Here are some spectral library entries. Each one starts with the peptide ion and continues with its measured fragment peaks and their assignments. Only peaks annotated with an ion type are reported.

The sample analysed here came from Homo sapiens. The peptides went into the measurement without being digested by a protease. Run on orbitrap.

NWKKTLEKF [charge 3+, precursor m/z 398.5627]
peak 84.082 64 immonium K-NH3
peak 86.097 58 immonium L/I
peak 87.056 19 a1
peak 102.056 5 immonium E
peak 120.081 100 immonium F
peak 166.087 25 y1
peak 273.136 18 a2
peak 277.158 5 y2-NH3
peak 294.182 18 y2
peak 405.212 6 y3-H2O
peak 423.227 9 y3
peak 438.769 5 y7-NH3 2+
peak 536.310 9 y4
peak 540.317 16 y8 2+
peak 637.360 9 y5
peak 765.447 9 y6
peak 893.542 25 y7
Confidence in the match: very strong, 99%

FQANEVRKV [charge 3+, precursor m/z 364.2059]
peak 84.045 4 immonium E-H2O
peak 84.081 4 immonium K-NH3
peak 87.056 2 immonium N
peak 101.071 3 immonium Q
peak 102.056 2 immonium E
peak 118.087 2 y1
peak 120.081 100 immonium F
peak 186.089 4 int. AN
peak 244.094 2 int. NE
peak 246.182 2 y2
peak 251.180 2 y4 2+
peak 259.108 2 b2-NH3
peak 276.134 4 b2
peak 285.205 2 int. RK
peak 306.697 3 y5-H2O 2+
peak 384.271 2 y3-H2O
peak 385.257 2 y3-NH3
peak 399.727 2 y7-NH3 2+
peak 402.283 7 y3
peak 463.758 8 y8-NH3 2+
peak 501.352 14 y4
peak 513.318 2 int. EVRK
peak 612.383 3 y5-H2O
peak 630.396 11 y5
peak 727.408 3 y6-NH3
peak 744.439 18 y6
peak 815.482 12 y7
Confidence in the match: very strong, 99%

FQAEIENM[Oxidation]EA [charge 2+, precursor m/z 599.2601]
peak 86.097 22 immonium L/I
peak 87.056 7 immonium N
peak 90.056 7 y1
peak 102.056 15 immonium E
peak 104.054 4 immonium M
peak 120.081 100 immonium F
peak 201.088 44 y2-H2O
peak 259.108 22 b2-NH3
peak 276.135 58 b2
peak 302.133 6 y3-CH4SO
peak 314.172 7 int. AEI
peak 329.143 4 int. QAE
peak 347.174 17 b3
peak 366.133 8 y3
peak 373.119 8 int. ENM[Oxidation]-H2O
peak 391.129 10 int. ENM[Oxidation]
peak 448.218 6 a4
peak 476.216 17 b4
peak 480.176 6 y4
peak 589.298 10 b5
peak 704.297 10 y6-H2O
peak 718.339 10 b6
peak 832.385 9 b7
peak 858.387 5 y8-CH4SO
Confidence in the match: very strong, 99%

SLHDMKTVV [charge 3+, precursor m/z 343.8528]
peak 72.081 100 immonium V
peak 74.061 4 immonium T
peak 84.082 11 immonium K-NH3
peak 86.097 14 immonium L/I
peak 110.072 20 immonium H
peak 118.087 26 y1
peak 173.129 38 a2
peak 201.124 6 b2
peak 251.151 7 int. LH
peak 253.094 11 int. HD
peak 338.183 6 b3
peak 356.676 6 b6 2+
peak 384.135 3 int. HDM
peak 415.215 6 y7 2+
peak 453.210 14 b4
peak 476.221 2 int. DMKT
peak 512.231 3 int. HDMK
peak 584.252 7 b5
peak 684.353 31 a6
peak 694.340 7 b6-H2O
peak 712.346 3 b6
peak 795.385 6 b7-H2O
peak 813.399 8 b7
Confidence in the match: very strong, 99%

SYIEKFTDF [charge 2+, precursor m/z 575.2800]
peak 84.044 2 immonium E-H2O
peak 84.081 11 immonium K-NH3
peak 86.097 36 immonium L/I
peak 120.081 23 immonium F
peak 136.076 20 immonium Y
peak 166.087 19 y1
peak 215.140 4 int. IE-CO
peak 221.129 2 int. FT-CO
peak 223.109 100 a2
peak 240.135 9 int. EK-H2O
peak 243.135 5 int. IE
peak 249.126 2 int. FT
peak 249.160 3 int. YI-CO
peak 251.103 22 b2
peak 258.144 4 int. EK
peak 263.104 2 y2-H2O
peak 277.156 1 int. YI
peak 281.114 5 y2
peak 364.147 2 y3-H2O
peak 364.191 2 b3
peak 371.233 4 int. IEK
peak 382.162 2 y3
peak 387.203 2 int. EKF-H2O
peak 405.214 8 int. EKF
peak 492.245 4 int. KFTD
peak 493.231 2 b4
peak 506.263 2 int. EKFT
peak 518.300 11 int. IEKF
peak 529.232 2 y4
peak 639.321 2 y5-H2O
peak 657.327 13 y5
peak 786.368 15 y6
peak 881.438 2 y7-H2O
peak 899.460 13 y7
Confidence in the match: very strong, 99%